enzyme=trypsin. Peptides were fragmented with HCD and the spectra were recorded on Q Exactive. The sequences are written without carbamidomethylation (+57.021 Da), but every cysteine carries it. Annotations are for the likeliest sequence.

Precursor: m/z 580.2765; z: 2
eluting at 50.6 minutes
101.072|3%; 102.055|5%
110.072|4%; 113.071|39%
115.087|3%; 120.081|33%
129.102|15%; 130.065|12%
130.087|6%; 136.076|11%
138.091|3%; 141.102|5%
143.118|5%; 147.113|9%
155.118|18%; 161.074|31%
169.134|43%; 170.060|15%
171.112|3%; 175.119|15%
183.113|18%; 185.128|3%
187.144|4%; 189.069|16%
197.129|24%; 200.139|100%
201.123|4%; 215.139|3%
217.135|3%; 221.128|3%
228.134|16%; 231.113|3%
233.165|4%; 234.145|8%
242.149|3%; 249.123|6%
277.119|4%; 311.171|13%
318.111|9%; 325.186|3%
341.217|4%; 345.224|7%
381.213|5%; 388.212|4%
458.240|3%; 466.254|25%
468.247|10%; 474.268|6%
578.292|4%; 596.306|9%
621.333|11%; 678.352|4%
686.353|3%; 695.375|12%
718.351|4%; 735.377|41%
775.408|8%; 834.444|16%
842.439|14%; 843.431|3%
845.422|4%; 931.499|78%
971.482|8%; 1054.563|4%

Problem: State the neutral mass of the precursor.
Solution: From (m/z − 1.00728) × 2 we get 1158.538 Da.

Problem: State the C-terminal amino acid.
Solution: Lysine (K).

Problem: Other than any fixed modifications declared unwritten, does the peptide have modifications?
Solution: No, none to report.

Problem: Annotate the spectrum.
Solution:
y1 +K 147.113
y2 +S 234.145
y3 +F 381.213
y4 +S 468.247
y5 +Q 596.306
y6 +V 695.375
y7 +F 842.439
y8 +E 971.482
b2 +GM 189.069
b3 +E 318.111
y1-H2O 129.102
y1-NH3 130.087
y5-H2O 578.292
y6-NH3 678.352
a2 161.074
Q immonium 101.072
E immonium 102.055
F immonium 120.081

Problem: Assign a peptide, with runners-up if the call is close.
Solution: GMEFVQSFSK
Confidence: almost certain

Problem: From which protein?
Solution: E3 ubiquitin-protein ligase RNF213 (Rnf213, E9Q555), residues 4237 to 4246.